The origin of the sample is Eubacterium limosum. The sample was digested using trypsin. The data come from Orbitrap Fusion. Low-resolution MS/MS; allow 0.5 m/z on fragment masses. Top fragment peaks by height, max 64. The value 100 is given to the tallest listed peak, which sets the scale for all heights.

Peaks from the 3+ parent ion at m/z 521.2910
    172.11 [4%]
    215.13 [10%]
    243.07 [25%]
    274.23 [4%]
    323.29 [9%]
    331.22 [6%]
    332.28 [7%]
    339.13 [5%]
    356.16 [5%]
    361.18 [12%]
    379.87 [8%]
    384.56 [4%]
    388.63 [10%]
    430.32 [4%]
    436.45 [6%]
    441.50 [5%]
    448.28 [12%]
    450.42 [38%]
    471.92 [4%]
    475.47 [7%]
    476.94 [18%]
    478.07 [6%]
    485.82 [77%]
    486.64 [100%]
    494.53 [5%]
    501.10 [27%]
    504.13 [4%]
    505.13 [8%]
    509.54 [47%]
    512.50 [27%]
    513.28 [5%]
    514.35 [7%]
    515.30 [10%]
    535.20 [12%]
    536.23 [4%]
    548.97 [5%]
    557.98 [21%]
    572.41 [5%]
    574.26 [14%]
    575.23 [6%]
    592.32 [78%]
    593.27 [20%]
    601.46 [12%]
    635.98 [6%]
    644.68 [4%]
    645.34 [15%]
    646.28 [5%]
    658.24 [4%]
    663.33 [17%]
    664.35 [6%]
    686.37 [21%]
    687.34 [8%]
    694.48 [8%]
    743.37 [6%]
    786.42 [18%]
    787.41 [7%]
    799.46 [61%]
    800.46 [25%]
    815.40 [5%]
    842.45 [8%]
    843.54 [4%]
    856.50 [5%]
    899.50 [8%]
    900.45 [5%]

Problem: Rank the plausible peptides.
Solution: KTQDLSILAGSSSVR
Conf.: 99%

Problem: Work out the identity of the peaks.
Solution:
274.23: y2
361.18: y3
448.28: y4
535.20: y5
592.32: y6
663.33: y7
332.28: y7²⁺
388.63: y8²⁺
786.42: b7
899.50: b8
450.42: b8²⁺
485.82: b9²⁺
514.35: b10²⁺
557.98: b11²⁺
601.46: b12²⁺
694.48: b14²⁺
430.32: y4-H2O
574.26: y6-H2O
323.29: y7-H2O²⁺
476.94: b9-H2O²⁺
515.30: parent-H2O³⁺
536.23: y5 iso1
593.27: y6 iso1
664.35: y7 iso1
787.41: b7 iso1
900.45: b8 iso1